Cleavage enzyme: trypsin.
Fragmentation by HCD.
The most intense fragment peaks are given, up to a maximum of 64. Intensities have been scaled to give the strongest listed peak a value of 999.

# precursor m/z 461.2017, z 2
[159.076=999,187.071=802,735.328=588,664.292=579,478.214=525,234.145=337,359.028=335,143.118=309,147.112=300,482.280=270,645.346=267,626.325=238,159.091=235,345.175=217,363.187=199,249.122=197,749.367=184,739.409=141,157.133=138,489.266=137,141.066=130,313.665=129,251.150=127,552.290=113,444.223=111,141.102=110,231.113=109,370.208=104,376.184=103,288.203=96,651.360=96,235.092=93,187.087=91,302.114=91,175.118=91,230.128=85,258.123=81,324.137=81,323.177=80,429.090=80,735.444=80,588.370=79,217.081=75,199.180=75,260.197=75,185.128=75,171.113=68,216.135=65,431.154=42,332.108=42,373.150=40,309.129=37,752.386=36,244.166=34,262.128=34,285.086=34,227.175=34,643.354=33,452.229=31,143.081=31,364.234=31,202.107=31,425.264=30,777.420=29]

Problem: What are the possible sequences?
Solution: DAAWDESK
Probability: 0.99

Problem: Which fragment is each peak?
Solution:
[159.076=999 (a2),187.071=802 (b2),735.328=588 (y6),664.292=579 (y5),478.214=525 (y4),234.145=337 (y2),359.028=335 (?),143.118=309 (?),147.112=300 (y1),482.280=270 (?),645.346=267 (?),626.325=238 (?),159.091=235 (immonium W),345.175=217 (y3-H2O),363.187=199 (y3),249.122=197 (?),749.367=184 (?),739.409=141 (?),157.133=138 (?),489.266=137 (?),141.066=130 (?),313.665=129 (?),251.150=127 (?),552.290=113 (?),444.223=111 (?),141.102=110 (?),231.113=109 (?),370.208=104 (?),376.184=103 (?),288.203=96 (?),651.360=96 (?),235.092=93 (?),187.087=91 (?),302.114=91 (WD internal),175.118=91 (?),230.128=85 (AW-CO internal),258.123=81 (AW internal),324.137=81 (y5-NH3++),323.177=80 (?),429.090=80 (?),735.444=80 (?),588.370=79 (?),217.081=75 (ES internal),199.180=75 (?),260.197=75 (?),185.128=75 (?),171.113=68 (?),216.135=65 (y2-H2O),431.154=42 (WDE internal),332.108=42 (DES internal),373.150=40 (AWD internal),309.129=37 (?),752.386=36 (?),244.166=34 (?),262.128=34 (?),285.086=34 (?),227.175=34 (?),643.354=33 (?),452.229=31 (?),143.081=31 (AA internal),364.234=31 (?),202.107=31 (?),425.264=30 (?),777.420=29 (?)]

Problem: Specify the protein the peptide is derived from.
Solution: L-glutamate gamma-semialdehyde dehydrogenase (B9G79_12515, A0A1Z3NA48, Bdellovibrio bacteriovorus), residues 206 to 213.

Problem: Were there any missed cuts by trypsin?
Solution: Missed sites: 0.